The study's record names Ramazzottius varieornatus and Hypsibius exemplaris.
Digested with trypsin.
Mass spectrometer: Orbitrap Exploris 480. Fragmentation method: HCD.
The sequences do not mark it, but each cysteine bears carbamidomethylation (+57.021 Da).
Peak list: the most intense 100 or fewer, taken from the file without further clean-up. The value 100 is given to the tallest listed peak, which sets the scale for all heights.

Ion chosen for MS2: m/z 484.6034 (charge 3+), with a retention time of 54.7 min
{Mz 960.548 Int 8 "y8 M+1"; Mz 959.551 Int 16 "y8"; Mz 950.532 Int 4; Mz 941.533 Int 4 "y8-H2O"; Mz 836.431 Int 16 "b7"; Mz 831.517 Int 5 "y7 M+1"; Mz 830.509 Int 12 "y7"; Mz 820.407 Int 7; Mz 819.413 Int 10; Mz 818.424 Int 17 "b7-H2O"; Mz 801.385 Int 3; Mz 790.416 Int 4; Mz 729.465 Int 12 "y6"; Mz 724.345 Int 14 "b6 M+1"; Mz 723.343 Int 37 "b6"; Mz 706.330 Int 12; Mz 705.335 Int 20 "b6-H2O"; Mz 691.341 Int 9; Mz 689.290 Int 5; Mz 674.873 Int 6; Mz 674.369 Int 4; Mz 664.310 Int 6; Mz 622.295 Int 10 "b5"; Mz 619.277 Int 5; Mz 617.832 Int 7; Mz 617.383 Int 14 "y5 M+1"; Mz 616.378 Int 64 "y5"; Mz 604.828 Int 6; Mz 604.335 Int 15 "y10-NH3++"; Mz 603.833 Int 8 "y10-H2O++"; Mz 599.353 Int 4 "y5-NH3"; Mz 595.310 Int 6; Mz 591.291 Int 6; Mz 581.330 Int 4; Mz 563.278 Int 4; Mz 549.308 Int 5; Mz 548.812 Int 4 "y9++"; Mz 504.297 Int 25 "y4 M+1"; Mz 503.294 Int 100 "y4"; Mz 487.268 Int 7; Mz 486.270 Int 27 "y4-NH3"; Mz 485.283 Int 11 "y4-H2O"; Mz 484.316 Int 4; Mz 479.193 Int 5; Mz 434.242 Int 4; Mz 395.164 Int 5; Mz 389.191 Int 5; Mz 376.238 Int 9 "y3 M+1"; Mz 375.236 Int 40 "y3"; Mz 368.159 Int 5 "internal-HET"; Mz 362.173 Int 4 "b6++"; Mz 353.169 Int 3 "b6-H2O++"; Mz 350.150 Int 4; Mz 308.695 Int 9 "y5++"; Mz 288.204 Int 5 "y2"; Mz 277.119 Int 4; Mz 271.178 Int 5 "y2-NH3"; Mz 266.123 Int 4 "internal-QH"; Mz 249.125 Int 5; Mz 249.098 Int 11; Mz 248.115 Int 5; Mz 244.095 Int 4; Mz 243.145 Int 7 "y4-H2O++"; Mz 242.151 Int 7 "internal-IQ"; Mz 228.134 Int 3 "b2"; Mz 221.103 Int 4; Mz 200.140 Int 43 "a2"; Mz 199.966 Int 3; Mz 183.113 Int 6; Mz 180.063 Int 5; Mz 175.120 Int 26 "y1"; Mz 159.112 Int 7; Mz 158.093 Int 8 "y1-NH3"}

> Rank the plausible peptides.
NIQHETIIQSLR 99%

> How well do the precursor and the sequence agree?
The calculated m/z is 484.6037, so the error is -0.6 ppm.

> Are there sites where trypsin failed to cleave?
None were missed.